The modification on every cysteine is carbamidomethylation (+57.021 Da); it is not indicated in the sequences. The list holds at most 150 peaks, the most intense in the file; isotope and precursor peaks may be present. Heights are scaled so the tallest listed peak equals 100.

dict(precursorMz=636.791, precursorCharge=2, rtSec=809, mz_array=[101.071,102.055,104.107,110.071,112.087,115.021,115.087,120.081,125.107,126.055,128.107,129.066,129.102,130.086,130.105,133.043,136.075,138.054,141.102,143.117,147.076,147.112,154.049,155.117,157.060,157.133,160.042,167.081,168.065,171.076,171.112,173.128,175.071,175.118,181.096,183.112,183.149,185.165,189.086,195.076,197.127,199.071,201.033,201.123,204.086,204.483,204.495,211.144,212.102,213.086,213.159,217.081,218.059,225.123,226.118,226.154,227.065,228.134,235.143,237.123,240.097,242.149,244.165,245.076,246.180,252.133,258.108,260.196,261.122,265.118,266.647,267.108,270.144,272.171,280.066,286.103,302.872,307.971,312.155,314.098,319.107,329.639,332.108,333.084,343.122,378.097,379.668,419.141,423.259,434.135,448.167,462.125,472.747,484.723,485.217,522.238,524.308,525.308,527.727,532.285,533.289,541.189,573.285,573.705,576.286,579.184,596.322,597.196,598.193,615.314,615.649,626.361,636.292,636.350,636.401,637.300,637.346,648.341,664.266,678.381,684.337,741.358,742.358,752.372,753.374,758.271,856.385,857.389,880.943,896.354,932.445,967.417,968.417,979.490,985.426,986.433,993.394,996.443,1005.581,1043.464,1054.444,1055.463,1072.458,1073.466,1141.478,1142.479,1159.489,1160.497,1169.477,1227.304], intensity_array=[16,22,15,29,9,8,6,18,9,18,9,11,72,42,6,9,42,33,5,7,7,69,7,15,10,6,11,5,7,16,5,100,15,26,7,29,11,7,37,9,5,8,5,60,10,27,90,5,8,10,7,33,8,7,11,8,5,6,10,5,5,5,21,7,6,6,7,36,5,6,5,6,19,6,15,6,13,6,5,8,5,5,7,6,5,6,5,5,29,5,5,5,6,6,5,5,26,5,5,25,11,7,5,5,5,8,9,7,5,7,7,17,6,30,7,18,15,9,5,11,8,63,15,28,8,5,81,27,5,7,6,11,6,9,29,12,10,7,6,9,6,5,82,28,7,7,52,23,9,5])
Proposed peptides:
* LSSEDGCTYLK - 99%
Chemical formula: C53H85N13O21S
Calculated mass: 1271.5704 Da
Bond coverage: 10 of 10
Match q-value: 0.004
Protein match: Methylcrotonoyl-CoA carboxylase subunit alpha, mitochondrial (Mccc1, Q99MR8)
Organism: Mus musculus
Neutral mass: 1271.567 Da
Peptide ends: one end was not made by the enzyme
What each peak is: [(147.112, "y1"), (260.196, "y2"), (423.259, "y3"), (524.308, "y4"), (684.337, "y5"), (741.358, "y6"), (856.385, "y7"), (985.426, "y8"), (1072.458, "y9"), (1159.489, "y10"), (201.123, "b2"), (129.102, "y1-H2O"), (130.086, "y1-NH3"), (967.417, "y8-H2O"), (1054.444, "y9-H2O"), (527.727, "y9-H2O++"), (1141.478, "y10-H2O"), (183.112, "b2-H2O"), (270.144, "b3-H2O"), (173.128, "a2"), (147.076, "int(SS-CO)"), (157.060, "int(SS-H2O)"), (175.071, "int(SS)"), (189.086, "int(SE-CO)"), (199.071, "int(SE-H2O)"), (217.081, "int(SE)"), (218.059, "int(GC)"), (227.065, "int(ED-H2O)"), (237.123, "int(TY-CO)"), (245.076, "int(ED)"), (265.118, "int(TY)"), (314.098, "int(SED-H2O)"), (319.107, "int(GCT)"), (332.108, "int(SED)"), (333.084, "int(DGC)"), (419.141, "int(SSED)"), (434.135, "int(DGCT)"), (462.125, "int(EDGC)"), (102.055, "immonium E"), (133.043, "immonium C(cam)"), (136.075, "immonium Y"), (130.105, "y1-H2O M+1"), (525.308, "y4 M+1"), (742.358, "y6 M+1"), (857.389, "y7 M+1"), (968.417, "y8-H2O M+1"), (986.433, "y8 M+1"), (1073.466, "y9 M+1"), (1142.479, "y10-H2O M+1"), (1160.497, "y10 M+1")]

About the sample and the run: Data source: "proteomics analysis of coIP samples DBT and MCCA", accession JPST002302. The sample originates from Mus musculus. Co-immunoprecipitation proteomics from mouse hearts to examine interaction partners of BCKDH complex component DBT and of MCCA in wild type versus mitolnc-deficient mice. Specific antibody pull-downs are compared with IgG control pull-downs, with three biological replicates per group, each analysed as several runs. Sample details: genotype: wild type; treatment: anti-MCCA antibody pull-down. Proteins were digested with trypsin. Recorded with HCD fragmentation (instrument: Q Exactive).